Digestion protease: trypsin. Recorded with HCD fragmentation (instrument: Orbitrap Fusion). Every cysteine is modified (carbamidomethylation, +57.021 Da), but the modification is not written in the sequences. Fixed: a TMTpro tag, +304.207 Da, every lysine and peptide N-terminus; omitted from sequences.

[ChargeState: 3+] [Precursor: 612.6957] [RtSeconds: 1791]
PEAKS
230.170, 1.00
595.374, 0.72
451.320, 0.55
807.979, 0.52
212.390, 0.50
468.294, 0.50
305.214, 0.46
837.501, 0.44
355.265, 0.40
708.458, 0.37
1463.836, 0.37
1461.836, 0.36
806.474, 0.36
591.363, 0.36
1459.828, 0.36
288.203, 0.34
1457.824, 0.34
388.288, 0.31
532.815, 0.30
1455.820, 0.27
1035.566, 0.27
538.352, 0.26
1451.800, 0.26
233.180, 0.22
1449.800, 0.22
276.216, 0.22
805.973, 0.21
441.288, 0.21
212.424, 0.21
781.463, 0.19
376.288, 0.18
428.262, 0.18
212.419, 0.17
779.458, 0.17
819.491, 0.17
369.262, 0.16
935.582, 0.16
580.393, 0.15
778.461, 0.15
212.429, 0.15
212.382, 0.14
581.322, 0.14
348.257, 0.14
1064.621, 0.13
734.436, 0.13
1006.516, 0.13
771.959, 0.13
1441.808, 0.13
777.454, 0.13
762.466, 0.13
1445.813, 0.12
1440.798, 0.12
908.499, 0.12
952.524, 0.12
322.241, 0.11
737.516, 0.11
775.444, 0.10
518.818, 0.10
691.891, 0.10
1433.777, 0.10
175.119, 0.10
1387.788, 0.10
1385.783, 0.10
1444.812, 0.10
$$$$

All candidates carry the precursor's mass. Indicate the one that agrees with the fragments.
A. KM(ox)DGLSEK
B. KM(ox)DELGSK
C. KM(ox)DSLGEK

It is B, KM(ox)DELGSK.

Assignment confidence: 99%
Fragment assignments: 451.320 = y1, 538.352 = y2, 595.374 = y3, 708.458 = y4, 837.501 = y5, 952.524 = y6, 737.516 = b1, 369.262 = b1^2, 819.491 = y5-18, 1035.566 = y7-64, 935.582 = b3-64, 1064.621 = b4-64, 591.363 = prec-64^3, 305.214 = intact tag